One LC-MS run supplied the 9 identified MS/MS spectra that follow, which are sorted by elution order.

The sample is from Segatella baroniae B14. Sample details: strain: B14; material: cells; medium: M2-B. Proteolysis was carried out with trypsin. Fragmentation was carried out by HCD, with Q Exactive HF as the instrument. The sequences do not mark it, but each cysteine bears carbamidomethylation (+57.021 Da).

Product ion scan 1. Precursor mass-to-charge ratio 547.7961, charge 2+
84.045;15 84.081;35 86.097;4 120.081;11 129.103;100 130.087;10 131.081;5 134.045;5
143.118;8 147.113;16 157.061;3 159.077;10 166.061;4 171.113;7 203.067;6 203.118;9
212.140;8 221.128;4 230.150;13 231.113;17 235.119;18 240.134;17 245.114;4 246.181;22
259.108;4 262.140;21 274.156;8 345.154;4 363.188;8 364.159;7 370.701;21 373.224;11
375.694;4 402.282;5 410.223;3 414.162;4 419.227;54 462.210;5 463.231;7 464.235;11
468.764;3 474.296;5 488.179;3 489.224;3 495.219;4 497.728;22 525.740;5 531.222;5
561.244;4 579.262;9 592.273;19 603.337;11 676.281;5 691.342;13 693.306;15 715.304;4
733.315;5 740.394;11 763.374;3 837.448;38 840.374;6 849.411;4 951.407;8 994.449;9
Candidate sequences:
#1 GTVPHEVEVK, very strong, 99%
Modifications: none; Calculated mass: 1093.5768 Da; Precursor error: +0.8 ppm; Backbone bonds with an ion: 7 of 9; Neutral mass: 1093.578 Da
Fragment matches: 84.045 = E-H2O immonium | 84.081 = K-NH3 immonium | 129.103 = y1-H2O | 130.087 = y1-NH3 | 131.081 = a2 | 147.113 = y1 | 159.077 = b2 | 230.150 = a3 | 240.134 = b3-H2O | 246.181 = y2 | 364.159 = internal PHE | 370.701 = y6(2+) | 410.223 = y7-H2O(2+) | 419.227 = y7(2+) | 463.231 = internal VPHE | 468.764 = y8(2+) | 474.296 = y4 | 495.219 = internal HEVE | 592.273 = internal PHEVE | 603.337 = y5 | 691.342 = internal PHEVEV | 740.394 = y6 | 837.448 = y7 | 849.411 = b8

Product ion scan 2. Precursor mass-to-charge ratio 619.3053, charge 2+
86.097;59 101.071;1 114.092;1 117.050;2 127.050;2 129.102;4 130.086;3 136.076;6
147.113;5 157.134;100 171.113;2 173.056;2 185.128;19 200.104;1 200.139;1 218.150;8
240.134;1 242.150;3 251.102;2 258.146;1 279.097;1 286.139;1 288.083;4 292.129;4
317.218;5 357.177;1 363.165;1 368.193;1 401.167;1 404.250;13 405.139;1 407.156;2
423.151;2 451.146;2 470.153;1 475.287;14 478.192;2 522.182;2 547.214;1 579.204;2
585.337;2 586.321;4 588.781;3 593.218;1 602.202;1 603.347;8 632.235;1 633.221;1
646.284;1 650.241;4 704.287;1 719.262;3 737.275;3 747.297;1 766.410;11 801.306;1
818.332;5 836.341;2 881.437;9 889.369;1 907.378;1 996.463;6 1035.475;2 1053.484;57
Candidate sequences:
#1 AIGDDYQASVAK, very strong, 99%
Modifications: none; Calculated mass: 1236.5986 Da; Precursor error: -2.1 ppm; Backbone bonds with an ion: 10 of 11; Neutral mass: 1236.596 Da
Fragment matches: 86.097 = L/I immonium | 101.071 = Q immonium | 129.102 = y1-H2O | 130.086 = y1-NH3 | 136.076 = Y immonium | 147.113 = y1 | 157.134 = a2 | 171.113 = internal IG | 173.056 = internal GD | 185.128 = b2 | 200.104 = internal QA | 200.139 = y2-H2O | 218.150 = y2 | 240.134 = internal ASV-H2O | 242.150 = b3 | 251.102 = internal DY-CO | 258.146 = internal ASV | 279.097 = internal DY | 286.139 = internal IGD | 288.083 = internal GDD | 292.129 = internal YQ | 317.218 = y3 | 357.177 = b4 | 363.165 = internal YQA | 401.167 = internal IGDD | 404.250 = y4 | 407.156 = internal DYQ | 451.146 = internal GDDY | 475.287 = y5 | 478.192 = internal DYQA | 522.182 = internal DDYQ | 585.337 = y6-H2O | 586.321 = y6-NH3 | 603.347 = y6 | 766.410 = y7 | 881.437 = y8 | 996.463 = y9 | 1035.475 = y10-H2O | 1053.484 = y10

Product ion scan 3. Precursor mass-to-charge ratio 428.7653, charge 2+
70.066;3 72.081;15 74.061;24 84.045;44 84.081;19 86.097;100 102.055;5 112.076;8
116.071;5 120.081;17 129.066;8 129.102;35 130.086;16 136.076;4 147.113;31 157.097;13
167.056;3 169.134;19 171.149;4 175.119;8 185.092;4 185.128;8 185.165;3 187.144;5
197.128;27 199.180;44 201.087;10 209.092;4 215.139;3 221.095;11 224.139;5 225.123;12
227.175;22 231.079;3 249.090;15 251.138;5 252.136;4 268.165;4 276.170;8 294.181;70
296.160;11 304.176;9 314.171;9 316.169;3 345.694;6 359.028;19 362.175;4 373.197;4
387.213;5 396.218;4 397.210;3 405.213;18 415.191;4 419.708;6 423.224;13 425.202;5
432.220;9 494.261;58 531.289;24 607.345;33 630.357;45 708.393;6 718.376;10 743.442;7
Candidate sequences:
#1 LLVVQER, very strong, 98%
Modifications: none; Calculated mass: 855.5178 Da; Precursor error: -2.0 ppm; Backbone bonds with an ion: 5 of 6; Neutral mass: 855.516 Da
Fragment matches: 72.081 = V immonium | 84.045 = E-H2O immonium | 86.097 = L/I immonium | 102.055 = E immonium | 175.119 = y1 | 199.180 = a2 | 227.175 = b2 | 415.191 = y3-NH3 | 432.220 = y3 | 531.289 = y4 | 630.357 = y5 | 743.442 = y6
Looks chimeric with: M[+15.9949]TLAEFK/2 at m/z 428.22, with 147.113 = y1 | 249.090 = b2 | 294.181 = y2 | 362.175 = b3 | 423.224 = y3 | 494.261 = y4 | 607.345 = y5 | 708.393 = y6

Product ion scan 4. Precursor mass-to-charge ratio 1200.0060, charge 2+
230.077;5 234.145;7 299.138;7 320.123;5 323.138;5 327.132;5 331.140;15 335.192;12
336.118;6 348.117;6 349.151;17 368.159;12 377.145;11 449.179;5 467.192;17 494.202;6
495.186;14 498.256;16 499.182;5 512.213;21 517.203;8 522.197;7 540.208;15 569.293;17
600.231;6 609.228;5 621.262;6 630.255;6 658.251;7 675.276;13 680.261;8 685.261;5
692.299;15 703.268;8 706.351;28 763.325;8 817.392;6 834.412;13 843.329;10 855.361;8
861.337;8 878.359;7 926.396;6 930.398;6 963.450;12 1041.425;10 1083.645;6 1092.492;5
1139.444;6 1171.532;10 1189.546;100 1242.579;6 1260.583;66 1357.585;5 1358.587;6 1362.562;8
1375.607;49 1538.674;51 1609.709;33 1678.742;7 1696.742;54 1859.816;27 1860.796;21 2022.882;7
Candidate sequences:
#1 GDGFYYSAYDAPEEQHAYTSK, very strong, 99%
Modifications: none; Calculated mass: 2398.0026 Da; Precursor error: -2.1 ppm; Backbone bonds with an ion: 17 of 20; Neutral mass: 2397.997 Da
Fragment matches: 230.077 = b3 | 234.145 = y2 | 299.138 = internal YY-CO | 320.123 = internal DGF | 327.132 = internal YY | 335.192 = y3 | 349.151 = a4 | 368.159 = internal GFY | 377.145 = b4 | 498.256 = y4 | 512.213 = a5 | 522.197 = b5-H2O | 540.208 = b5 | 569.293 = y5 | 621.262 = internal PEEQH | 675.276 = a6 | 685.261 = b6-H2O | 692.299 = internal PEEQHA | 703.268 = b6 | 706.351 = y6 | 834.412 = y7 | 843.329 = b8-H2O | 861.337 = b8 | 930.398 = y16(2+) | 963.450 = y8 | 1092.492 = y9 | 1171.532 = y10-H2O | 1189.546 = y10 | 1242.579 = y11-H2O | 1260.583 = y11 | 1358.587 = y12-NH3 | 1375.607 = y12 | 1538.674 = y13 | 1609.709 = y14 | 1678.742 = y15-H2O | 1696.742 = y15 | 1859.816 = y16 | 2022.882 = y17

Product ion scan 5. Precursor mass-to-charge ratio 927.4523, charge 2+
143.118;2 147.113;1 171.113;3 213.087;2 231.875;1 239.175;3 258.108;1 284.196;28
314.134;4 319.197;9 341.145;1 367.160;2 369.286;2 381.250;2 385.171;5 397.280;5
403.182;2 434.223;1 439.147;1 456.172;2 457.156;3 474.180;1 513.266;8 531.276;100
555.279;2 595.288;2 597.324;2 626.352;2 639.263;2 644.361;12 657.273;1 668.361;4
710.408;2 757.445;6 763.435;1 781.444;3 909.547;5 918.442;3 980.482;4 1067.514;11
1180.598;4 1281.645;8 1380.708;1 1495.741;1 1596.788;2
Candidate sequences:
#1 QETDVTISGNTITMTSR, very strong, 99%
Modifications: none; Calculated mass: 1852.8837 Da; Precursor error: +3.4 ppm; Backbone bonds with an ion: 8 of 16; Neutral mass: 1852.890 Da
Fragment matches: 258.108 = b2 | 341.145 = b3-H2O | 456.172 = b4-H2O | 457.156 = b4-NH3 | 474.180 = b4 | 595.288 = y5 | 657.273 = b6-NH3 | 918.442 = precursor-H2O(2+) | 980.482 = y9 | 1067.514 = y10 | 1180.598 = y11 | 1281.645 = y12 | 1380.708 = y13 | 1495.741 = y14 | 1596.788 = y15

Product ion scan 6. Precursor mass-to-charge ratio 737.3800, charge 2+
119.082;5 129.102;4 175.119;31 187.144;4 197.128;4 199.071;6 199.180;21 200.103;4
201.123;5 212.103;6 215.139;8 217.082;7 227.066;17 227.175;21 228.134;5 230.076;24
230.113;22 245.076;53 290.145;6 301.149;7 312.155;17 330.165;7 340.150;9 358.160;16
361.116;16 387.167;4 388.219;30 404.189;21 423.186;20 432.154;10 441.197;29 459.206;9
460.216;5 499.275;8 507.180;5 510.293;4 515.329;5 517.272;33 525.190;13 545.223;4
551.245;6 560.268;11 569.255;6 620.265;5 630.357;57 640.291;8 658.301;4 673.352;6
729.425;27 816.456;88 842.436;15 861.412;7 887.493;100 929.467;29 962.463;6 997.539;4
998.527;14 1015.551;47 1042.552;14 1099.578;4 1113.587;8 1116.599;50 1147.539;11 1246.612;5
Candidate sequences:
#1 EDITQASVLLNDR, very strong, 99%
Modifications: none; Calculated mass: 1472.7471 Da; Precursor error: -1.1 ppm; Backbone bonds with an ion: 11 of 12; Neutral mass: 1472.745 Da
Fragment matches: 175.119 = y1 | 187.144 = internal IT-CO | 197.128 = internal IT-H2O | 199.180 = internal LL-CO | 200.103 = internal QA | 212.103 = internal TQ-H2O | 215.139 = internal IT | 217.082 = a2 | 227.066 = b2-H2O | 227.175 = internal LL | 228.134 = internal LN | 230.076 = internal ND | 230.113 = internal TQ | 245.076 = b2 | 290.145 = y2 | 301.149 = internal TQA | 330.165 = a3 | 340.150 = b3-H2O | 358.160 = b3 | 404.189 = y3 | 441.197 = b4-H2O | 459.206 = b4 | 499.275 = y9-H2O(2+) | 517.272 = y4 | 569.255 = b5-H2O | 630.357 = y5 | 640.291 = b6-H2O | 658.301 = b6 | 729.425 = y6 | 816.456 = y7 | 887.493 = y8 | 997.539 = y9-H2O | 998.527 = y9-NH3 | 1015.551 = y9 | 1099.578 = y10-NH3 | 1116.599 = y10

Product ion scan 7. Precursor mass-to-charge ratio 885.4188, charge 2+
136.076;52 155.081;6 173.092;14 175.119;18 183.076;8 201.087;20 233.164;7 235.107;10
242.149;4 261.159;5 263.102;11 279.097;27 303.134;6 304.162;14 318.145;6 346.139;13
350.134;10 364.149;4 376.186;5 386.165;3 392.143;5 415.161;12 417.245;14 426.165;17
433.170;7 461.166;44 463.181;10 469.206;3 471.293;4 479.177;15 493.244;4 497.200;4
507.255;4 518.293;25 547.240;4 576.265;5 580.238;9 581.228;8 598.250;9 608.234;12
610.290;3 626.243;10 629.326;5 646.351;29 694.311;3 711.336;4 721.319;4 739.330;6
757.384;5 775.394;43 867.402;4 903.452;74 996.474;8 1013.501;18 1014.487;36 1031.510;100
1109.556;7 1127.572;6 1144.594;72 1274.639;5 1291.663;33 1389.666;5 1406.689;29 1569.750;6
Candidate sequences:
#1 EAYDFLQQEQTLER, very strong, 99%
Modifications: none; Calculated mass: 1768.8268 Da; Precursor error: -2.1 ppm; Backbone bonds with an ion: 12 of 13; Neutral mass: 1768.823 Da
Fragment matches: 136.076 = Y immonium | 173.092 = a2 | 175.119 = y1 | 183.076 = b2-H2O | 201.087 = b2 | 233.164 = internal FL-CO | 235.107 = internal AY | 242.149 = internal LQ | 261.159 = internal FL | 263.102 = internal DF | 279.097 = internal YD | 304.162 = y2 | 346.139 = b3-H2O | 350.134 = internal AYD | 364.149 = b3 | 376.186 = internal DFL | 386.165 = internal QQE | 417.245 = y3 | 426.165 = internal YDF | 461.166 = b4-H2O | 479.177 = b4 | 497.200 = internal AYDF | 507.255 = y8-H2O(2+) | 518.293 = y4 | 598.250 = a5 | 608.234 = b5-H2O | 626.243 = b5 | 629.326 = y5-NH3 | 646.351 = y5 | 711.336 = a6 | 721.319 = b6-H2O | 739.330 = b6 | 757.384 = y6-H2O | 775.394 = y6 | 903.452 = y7 | 1013.501 = y8-H2O | 1014.487 = y8-NH3 | 1031.510 = y8 | 1127.572 = y9-NH3 | 1144.594 = y9 | 1274.639 = y10-NH3 | 1291.663 = y10 | 1389.666 = y11-NH3 | 1406.689 = y11 | 1569.750 = y12

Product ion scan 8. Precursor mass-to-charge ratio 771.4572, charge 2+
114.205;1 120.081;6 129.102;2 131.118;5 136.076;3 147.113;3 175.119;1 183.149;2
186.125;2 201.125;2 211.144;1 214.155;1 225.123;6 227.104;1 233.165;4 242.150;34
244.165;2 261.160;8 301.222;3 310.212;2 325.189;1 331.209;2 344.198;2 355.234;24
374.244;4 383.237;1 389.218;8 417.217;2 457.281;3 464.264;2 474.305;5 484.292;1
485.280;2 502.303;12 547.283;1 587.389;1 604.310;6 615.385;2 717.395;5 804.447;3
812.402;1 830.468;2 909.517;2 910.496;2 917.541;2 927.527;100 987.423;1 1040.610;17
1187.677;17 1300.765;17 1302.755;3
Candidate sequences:
#1 IQLFIPILGSEVGR, very strong, 99%
Modifications: none; Calculated mass: 1540.8977 Da; Precursor error: +1.4 ppm; Backbone bonds with an ion: 10 of 13; Neutral mass: 1540.900 Da
Fragment matches: 120.081 = F immonium | 175.119 = y1 | 183.149 = internal IP-CO | 211.144 = internal IP | 214.155 = a2 | 225.123 = b2-NH3 | 233.165 = internal LF-CO | 242.150 = b2 | 261.160 = internal LF | 331.209 = y3 | 355.234 = b3 | 374.244 = internal LFI | 389.218 = internal QLF | 464.264 = y9(2+) | 474.305 = a4 | 484.292 = b4-H2O | 485.280 = b4-NH3 | 502.303 = b4 | 547.283 = y5 | 587.389 = a5 | 604.310 = y6 | 615.385 = b5 | 717.395 = y7 | 830.468 = y8 | 909.517 = y9-H2O | 910.496 = y9-NH3 | 927.527 = y9 | 1040.610 = y10 | 1187.677 = y11 | 1300.765 = y12

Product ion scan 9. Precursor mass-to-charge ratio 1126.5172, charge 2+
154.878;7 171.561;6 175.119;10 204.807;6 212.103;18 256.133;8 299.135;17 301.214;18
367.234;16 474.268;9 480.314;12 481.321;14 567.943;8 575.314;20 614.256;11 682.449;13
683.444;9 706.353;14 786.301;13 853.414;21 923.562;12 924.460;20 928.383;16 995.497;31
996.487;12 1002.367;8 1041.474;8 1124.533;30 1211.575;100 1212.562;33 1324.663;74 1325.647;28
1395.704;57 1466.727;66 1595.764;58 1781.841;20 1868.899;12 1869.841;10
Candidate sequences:
#1 GDPNSWEAALSEAAFMTGLER, very strong, 99%
Modifications: none; Calculated mass: 2251.0215 Da; Precursor error: -0.8 ppm; Backbone bonds with an ion: 15 of 20; Neutral mass: 2251.020 Da
Fragment matches: 175.119 = y1 | 212.103 = internal PN | 299.135 = internal PNS | 474.268 = y4 | 575.314 = y5 | 614.256 = internal PNSWE | 706.353 = y6 | 786.301 = b7 | 853.414 = y7 | 924.460 = y8 | 928.383 = b9 | 995.497 = y9 | 1041.474 = b10 | 1124.533 = y10 | 1211.575 = y11 | 1324.663 = y12 | 1395.704 = y13 | 1466.727 = y14 | 1595.764 = y15 | 1781.841 = y16 | 1868.899 = y17